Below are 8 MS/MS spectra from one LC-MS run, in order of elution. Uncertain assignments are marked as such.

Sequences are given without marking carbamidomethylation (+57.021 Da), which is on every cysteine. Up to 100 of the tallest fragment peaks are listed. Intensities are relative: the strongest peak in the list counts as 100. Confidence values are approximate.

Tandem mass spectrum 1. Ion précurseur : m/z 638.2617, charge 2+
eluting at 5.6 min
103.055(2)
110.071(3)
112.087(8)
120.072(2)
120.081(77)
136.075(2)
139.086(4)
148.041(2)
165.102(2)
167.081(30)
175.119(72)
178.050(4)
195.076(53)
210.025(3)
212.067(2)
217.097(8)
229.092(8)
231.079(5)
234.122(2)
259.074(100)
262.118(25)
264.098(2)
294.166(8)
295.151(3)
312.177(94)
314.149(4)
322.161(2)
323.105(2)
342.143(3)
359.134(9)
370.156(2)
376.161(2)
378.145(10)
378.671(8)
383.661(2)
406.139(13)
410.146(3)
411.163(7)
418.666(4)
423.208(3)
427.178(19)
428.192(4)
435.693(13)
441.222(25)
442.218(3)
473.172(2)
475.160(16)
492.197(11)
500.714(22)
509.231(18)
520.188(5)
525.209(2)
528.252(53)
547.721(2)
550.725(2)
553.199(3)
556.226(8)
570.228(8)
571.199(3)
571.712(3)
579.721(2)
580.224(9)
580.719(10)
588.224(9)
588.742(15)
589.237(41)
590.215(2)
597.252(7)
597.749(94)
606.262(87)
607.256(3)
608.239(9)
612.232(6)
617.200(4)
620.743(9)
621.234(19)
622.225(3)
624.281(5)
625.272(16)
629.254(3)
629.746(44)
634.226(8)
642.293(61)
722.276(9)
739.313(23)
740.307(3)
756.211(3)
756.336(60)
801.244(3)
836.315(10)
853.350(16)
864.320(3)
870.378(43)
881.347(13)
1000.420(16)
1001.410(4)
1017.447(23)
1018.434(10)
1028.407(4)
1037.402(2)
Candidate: [Gln->pyro-Glu]-QM[Oxidation]FNNNSEHR (prob. 99%)
Modified residues: cyclisation to pyroglutamate on the N-terminus and oxidation on M2 | Chemical formula: C51H74N18O19S | Explained intensity: 70% | Bond coverage: 8 of 9 | Neutral mass: 1274.509 Da
Labelled peaks: 110.071 [imm. H] | 112.087 [imm. R-NH3] | 120.081 [imm. F] | 175.119 [y1] | 195.076 [b2-CH4SO] | 229.092 [internal-NN] | 231.079 [a2] | 234.122 [internal-FN-CO] | 259.074 [b2] | 262.118 [internal-FN] | 294.166 [y2-H2O] | 295.151 [y2-NH3] | 312.177 [y2] | 342.143 [b3-CH4SO] | 370.156 [y6-NH3²⁺] | 376.161 [internal-FNN] | 378.145 [a3] | 378.671 [y6²⁺] | 406.139 [b3] | 423.208 [y3-H2O] | 427.178 [y7-NH3²⁺] | 435.693 [y7²⁺] | 441.222 [y3] | 500.714 [y8-NH3²⁺] | 509.231 [y8²⁺] | 520.188 [b4] | 528.252 [y4] | 570.228 [b5-CH4SO] | 606.262 [precursor-CH4SO²⁺] | 617.200 [b5-NH3] | 624.281 [y5-H2O] | 625.272 [y5-NH3] | 629.254 [precursor-H2O²⁺] | 629.746 [precursor-NH3²⁺] | 634.226 [b5] | 642.293 [y5] | 739.313 [y6-NH3] | 756.336 [y6] | 853.350 [y7-NH3] | 870.378 [y7] | 1000.420 [y8-NH3] | 1017.447 [y8] | 1037.402 [b9-CH4SO]

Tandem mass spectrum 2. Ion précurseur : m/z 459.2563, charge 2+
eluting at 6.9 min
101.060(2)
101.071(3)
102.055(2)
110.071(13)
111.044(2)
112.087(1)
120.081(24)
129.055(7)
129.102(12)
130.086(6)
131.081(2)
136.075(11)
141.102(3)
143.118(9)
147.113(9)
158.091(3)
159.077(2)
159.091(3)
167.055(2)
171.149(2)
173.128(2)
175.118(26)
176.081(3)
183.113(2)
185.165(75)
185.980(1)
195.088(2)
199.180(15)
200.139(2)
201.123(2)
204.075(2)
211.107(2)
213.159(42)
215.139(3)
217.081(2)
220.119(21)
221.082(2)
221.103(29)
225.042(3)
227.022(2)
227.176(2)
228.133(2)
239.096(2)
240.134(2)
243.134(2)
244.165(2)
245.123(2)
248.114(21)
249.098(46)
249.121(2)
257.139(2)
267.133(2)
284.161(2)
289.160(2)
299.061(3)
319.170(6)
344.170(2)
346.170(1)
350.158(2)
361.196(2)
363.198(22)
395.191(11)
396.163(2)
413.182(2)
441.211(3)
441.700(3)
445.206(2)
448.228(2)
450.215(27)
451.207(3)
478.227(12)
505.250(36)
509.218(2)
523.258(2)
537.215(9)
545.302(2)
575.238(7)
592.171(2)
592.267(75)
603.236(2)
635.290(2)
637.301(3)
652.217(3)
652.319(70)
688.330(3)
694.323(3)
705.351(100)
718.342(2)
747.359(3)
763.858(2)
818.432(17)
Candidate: VLINDTSR (prob. 95%)
Modified residues: none | Chemical formula: C38H68N12O14 | Explained intensity: 46% | Bond coverage: 6 of 7 | Neutral mass: 916.498 Da
Labelled peaks: 112.087 [imm. R-NH3] | 158.091 [y1-NH3] | 175.118 [y1] | 185.165 [a2] | 199.180 [internal-LI-CO] | 200.139 [internal-IN-CO] | 213.159 [b2] | 217.081 [internal-DT] | 227.176 [internal-LI] | 228.133 [internal-IN] | 245.123 [y2-NH3] | 344.170 [y6-H2O²⁺] | 346.170 [y3-NH3] | 363.198 [y3] | 478.227 [y4] | 575.238 [y5-NH3] | 592.267 [y5] | 688.330 [y6-NH3] | 705.351 [y6] | 818.432 [y7]

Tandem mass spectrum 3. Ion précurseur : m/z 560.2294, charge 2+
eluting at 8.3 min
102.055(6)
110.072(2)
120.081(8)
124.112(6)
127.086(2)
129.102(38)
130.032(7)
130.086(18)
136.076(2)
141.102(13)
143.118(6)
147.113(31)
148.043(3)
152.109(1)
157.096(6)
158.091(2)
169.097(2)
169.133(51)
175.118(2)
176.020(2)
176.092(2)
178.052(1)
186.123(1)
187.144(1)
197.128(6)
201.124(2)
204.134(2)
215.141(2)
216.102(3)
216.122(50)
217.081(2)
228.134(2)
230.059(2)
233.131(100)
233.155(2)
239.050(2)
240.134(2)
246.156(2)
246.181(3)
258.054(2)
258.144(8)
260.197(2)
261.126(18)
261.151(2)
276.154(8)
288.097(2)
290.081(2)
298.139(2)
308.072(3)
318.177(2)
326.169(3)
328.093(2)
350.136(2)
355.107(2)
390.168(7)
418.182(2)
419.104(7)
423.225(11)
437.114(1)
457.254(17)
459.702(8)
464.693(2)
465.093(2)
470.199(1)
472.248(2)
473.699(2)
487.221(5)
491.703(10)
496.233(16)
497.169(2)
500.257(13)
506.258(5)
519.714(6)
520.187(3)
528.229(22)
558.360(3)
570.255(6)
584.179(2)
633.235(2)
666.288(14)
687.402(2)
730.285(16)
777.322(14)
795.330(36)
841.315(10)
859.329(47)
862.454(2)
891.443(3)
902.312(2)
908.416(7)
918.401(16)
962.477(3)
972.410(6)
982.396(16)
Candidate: M[Oxidation]IECM[Oxidation]FEK (prob. 99%)
Modified residues: oxidation on M1 and oxidation on M5 | Chemical formula: C46H74N10O16S3 | Explained intensity: 55% | Bond coverage: 7 of 7 | Neutral mass: 1118.444 Da
Labelled peaks: 102.055 [imm. E] | 120.081 [imm. F] | 129.102 [y1-H2O] | 130.086 [y1-NH3] | 147.113 [y1] | 197.128 [b2-CH4SO] | 233.131 [a2] | 258.144 [y2-H2O] | 261.126 [b2] | 276.154 [y2] | 326.169 [b3-CH4SO] | 390.168 [b3] | 419.104 [internal-ECM[Oxidation]-H2O] | 423.225 [y3] | 437.114 [internal-ECM[Oxidation]] | 506.258 [y4-CH4SO] | 528.229 [precursor-CH4SO²⁺] | 570.255 [y4] | 584.179 [internal-ECM[Oxidation]F] | 633.235 [b5-CH4SO] | 666.288 [y5-CH4SO] | 730.285 [y5] | 795.330 [y6-CH4SO] | 841.315 [y6-H2O] | 859.329 [y6] | 908.416 [y7-CH4SO] | 972.410 [y7]

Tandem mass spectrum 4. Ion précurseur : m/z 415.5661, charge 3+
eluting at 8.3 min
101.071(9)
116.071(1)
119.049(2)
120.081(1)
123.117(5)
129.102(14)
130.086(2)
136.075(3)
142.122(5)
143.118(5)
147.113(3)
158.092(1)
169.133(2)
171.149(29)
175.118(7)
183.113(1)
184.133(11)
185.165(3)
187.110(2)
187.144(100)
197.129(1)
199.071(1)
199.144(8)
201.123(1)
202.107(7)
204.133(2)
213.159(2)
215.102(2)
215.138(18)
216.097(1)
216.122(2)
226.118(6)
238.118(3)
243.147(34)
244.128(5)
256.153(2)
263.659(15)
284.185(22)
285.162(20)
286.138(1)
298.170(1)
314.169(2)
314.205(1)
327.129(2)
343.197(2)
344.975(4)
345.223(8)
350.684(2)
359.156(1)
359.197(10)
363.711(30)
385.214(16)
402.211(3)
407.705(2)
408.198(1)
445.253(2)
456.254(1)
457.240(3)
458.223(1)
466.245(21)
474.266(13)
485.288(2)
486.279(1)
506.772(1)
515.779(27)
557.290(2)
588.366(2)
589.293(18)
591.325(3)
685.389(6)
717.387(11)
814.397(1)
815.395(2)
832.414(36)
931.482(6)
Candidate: TIVVDKDEGIR (prob. 99%)
Modified residues: none | Chemical formula: C53H93N15O19 | Explained intensity: 58% | Bond coverage: 8 of 10 | Neutral mass: 1243.676 Da
Labelled peaks: 158.092 [y1-NH3] | 171.149 [internal-VV-CO] | 175.118 [y1] | 185.165 [internal-IV-CO] | 187.144 [a2] | 197.129 [b2-H2O] | 199.144 [internal-VV] | 213.159 [internal-IV] | 215.102 [internal-VD] | 215.138 [b2] | 244.128 [internal-DK] | 314.169 [internal-VVD] | 314.205 [b3] | 343.197 [internal-VDK] | 345.223 [y3] | 350.684 [y6-NH3²⁺] | 359.156 [internal-DKD] | 359.197 [y6²⁺] | 407.705 [y7-H2O²⁺] | 408.198 [y7-NH3²⁺] | 456.254 [y4-H2O] | 457.240 [y4-NH3] | 458.223 [internal-VDKD] | 466.245 [y8²⁺] | 474.266 [y4] | 506.772 [y9-H2O²⁺] | 515.779 [y9²⁺] | 589.293 [y5] | 717.387 [y6] | 814.397 [y7-H2O] | 815.395 [y7-NH3] | 832.414 [y7] | 931.482 [y8]

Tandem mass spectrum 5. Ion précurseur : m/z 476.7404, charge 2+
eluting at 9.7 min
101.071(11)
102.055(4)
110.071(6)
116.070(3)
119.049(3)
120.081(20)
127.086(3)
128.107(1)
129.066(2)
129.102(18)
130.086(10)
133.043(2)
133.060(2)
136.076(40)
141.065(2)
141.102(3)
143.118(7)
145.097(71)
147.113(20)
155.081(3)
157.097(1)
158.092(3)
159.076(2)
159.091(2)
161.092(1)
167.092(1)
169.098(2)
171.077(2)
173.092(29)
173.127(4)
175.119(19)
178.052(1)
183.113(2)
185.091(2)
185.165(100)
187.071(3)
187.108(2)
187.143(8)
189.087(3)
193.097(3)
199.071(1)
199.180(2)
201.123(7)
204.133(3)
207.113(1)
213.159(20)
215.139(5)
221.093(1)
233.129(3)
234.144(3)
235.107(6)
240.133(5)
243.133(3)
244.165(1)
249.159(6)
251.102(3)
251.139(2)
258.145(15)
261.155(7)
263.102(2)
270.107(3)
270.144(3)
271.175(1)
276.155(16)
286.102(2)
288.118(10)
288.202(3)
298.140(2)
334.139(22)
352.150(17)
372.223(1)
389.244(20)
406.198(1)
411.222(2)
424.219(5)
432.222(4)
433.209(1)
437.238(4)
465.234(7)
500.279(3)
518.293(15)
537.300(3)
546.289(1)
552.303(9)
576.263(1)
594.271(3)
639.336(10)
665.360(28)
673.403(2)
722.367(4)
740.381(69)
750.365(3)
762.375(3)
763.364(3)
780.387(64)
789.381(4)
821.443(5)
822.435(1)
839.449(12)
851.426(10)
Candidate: TADFETIR (prob. 99%)
Modified residues: none | Chemical formula: C41H65N11O15 | Explained intensity: 35% | Bond coverage: 6 of 7 | Neutral mass: 951.466 Da
Labelled peaks: 102.055 [imm. E] | 120.081 [imm. F] | 145.097 [a2] | 155.081 [b2-H2O] | 158.092 [y1-NH3] | 173.092 [b2] | 175.119 [y1] | 251.139 [y4-NH3²⁺] | 270.107 [b3-H2O] | 271.175 [y2-NH3] | 288.118 [b3] | 288.202 [y2] | 334.139 [internal-ADF] | 372.223 [y3-NH3] | 500.279 [y4-H2O] | 518.293 [y4] | 665.360 [y5] | 762.375 [y6-H2O] | 763.364 [y6-NH3] | 780.387 [y6] | 851.426 [y7]

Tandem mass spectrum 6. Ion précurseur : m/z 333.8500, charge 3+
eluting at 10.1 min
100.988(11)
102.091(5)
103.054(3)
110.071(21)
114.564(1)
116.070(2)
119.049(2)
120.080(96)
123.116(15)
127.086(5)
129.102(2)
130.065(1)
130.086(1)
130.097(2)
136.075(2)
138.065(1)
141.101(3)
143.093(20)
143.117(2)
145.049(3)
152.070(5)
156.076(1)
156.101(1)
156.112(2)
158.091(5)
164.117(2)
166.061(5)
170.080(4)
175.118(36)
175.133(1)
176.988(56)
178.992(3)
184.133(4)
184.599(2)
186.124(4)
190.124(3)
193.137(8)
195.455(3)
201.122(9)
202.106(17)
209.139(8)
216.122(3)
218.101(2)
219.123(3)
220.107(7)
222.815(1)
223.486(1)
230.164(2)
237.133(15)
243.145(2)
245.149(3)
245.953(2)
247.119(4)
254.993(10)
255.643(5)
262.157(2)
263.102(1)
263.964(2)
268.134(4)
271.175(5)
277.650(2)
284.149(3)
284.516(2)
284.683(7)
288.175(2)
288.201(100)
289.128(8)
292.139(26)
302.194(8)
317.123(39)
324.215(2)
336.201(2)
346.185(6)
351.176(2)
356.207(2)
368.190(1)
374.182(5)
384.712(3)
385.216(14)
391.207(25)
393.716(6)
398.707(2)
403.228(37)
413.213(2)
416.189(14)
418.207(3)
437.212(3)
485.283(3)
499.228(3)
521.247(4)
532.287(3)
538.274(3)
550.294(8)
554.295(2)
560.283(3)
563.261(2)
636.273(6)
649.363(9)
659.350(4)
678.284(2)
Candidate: NVHVFDIR (prob. 95%)
Modified residues: none | Chemical formula: C45H70N14O12 | Explained intensity: 46% | Bond coverage: 6 of 7 | Neutral mass: 998.528 Da
Labelled peaks: 110.071 [imm. H] | 120.080 [imm. F] | 158.091 [y1-NH3] | 175.118 [y1] | 186.124 [a2] | 209.139 [internal-VH-CO] | 237.133 [internal-VH] | 263.102 [internal-FD] | 271.175 [y2-NH3] | 288.201 [y2] | 336.201 [internal-VHV] | 351.176 [b3] | 384.712 [y6-H2O²⁺] | 385.216 [y3-H2O] | 393.716 [y6²⁺] | 403.228 [y3] | 413.213 [b7²⁺] | 499.228 [internal-HVFD] | 532.287 [y4-H2O] | 550.294 [y4] | 649.363 [y5]

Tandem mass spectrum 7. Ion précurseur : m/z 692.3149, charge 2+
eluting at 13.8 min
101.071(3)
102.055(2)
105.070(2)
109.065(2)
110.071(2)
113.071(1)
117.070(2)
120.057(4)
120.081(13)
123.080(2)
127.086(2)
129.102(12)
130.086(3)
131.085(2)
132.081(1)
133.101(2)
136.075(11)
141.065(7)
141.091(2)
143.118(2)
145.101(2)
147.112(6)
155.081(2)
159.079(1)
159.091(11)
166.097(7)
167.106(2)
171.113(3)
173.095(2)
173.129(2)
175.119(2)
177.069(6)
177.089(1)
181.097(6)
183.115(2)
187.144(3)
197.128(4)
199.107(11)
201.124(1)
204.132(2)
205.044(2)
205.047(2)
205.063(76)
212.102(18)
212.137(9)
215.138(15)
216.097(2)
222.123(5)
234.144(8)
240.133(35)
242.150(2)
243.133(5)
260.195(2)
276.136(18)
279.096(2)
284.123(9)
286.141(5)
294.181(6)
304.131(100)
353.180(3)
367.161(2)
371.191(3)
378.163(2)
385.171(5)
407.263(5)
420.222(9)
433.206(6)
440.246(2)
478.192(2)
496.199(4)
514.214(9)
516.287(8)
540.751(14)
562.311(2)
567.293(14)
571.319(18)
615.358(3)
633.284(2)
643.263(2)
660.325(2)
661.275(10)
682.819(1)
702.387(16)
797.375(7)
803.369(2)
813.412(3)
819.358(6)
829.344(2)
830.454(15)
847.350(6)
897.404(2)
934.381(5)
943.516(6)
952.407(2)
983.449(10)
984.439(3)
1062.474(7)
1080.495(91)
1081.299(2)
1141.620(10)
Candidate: M[Oxidation]GVPGETEFWSK (prob. 95%)
Modified residues: oxidation on M1 | Chemical formula: C62H90N14O20S | Explained intensity: 60% | Bond coverage: 8 of 11 | Neutral mass: 1382.615 Da
Labelled peaks: 102.055 [imm. E] | 120.081 [imm. F] | 127.086 [internal-PG-CO] | 129.102 [y1-H2O] | 130.086 [y1-NH3] | 141.065 [b2-CH4SO] | 147.112 [y1] | 155.081 [internal-PG] | 159.091 [imm. W] | 177.069 [a2] | 197.128 [internal-VP] | 205.063 [b2] | 234.144 [y2] | 240.133 [b3-CH4SO] | 276.136 [a3] | 284.123 [internal-PGE] | 304.131 [b3] | 378.163 [internal-TEF] | 385.171 [internal-PGET] | 420.222 [y3] | 514.214 [internal-PGETE] | 540.751 [y9²⁺] | 567.293 [y4] | 797.375 [y6] | 983.449 [y8] | 1080.495 [y9]

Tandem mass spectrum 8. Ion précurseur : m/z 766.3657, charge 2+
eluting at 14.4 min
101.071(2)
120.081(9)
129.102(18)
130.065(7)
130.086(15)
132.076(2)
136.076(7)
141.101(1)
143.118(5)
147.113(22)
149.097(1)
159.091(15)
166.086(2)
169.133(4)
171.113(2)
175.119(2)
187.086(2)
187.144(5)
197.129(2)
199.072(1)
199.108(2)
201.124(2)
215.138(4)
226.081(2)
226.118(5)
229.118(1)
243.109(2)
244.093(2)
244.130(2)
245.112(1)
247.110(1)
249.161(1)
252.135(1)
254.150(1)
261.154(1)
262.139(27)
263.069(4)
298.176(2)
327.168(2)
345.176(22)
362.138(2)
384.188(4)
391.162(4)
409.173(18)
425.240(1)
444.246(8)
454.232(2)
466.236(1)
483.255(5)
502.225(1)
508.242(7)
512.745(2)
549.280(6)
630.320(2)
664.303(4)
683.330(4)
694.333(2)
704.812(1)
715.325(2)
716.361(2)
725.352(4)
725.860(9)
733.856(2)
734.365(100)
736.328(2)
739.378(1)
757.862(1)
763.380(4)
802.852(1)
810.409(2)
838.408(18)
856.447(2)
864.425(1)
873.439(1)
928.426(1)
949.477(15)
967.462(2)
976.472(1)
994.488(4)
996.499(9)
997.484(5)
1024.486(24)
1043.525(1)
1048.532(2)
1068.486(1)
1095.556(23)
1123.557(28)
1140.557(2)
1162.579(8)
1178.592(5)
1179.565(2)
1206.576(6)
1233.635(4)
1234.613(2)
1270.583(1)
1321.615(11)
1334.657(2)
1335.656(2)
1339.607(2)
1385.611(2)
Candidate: no reliable match
Neutral mass: 1530.717 Da

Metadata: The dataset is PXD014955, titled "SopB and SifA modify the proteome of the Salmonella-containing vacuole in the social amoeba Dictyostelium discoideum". Organisms in this study: Dictyostelium discoideum and Salmonella enterica subsp. enterica serovar Typhimurium str. 14028S. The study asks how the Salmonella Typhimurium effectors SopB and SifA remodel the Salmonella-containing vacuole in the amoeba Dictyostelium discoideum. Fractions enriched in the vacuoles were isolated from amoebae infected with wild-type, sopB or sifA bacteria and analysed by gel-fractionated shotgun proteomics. Vacuole-enriched fractions run on NuPAGE 4-12% gel, each lane cut into 10 slices, reduced, alkylated, in-gel trypsin digestion, C18 desalting; nano-LC (EASY-nLC 1000, 15 cm C18, 30 min gradient) on Q Exactive Plus, DDA top-10 HCD. Sample details: fraction: gel slice 7. Proteolysis: trypsin. Spectra were acquired by HCD fragmentation.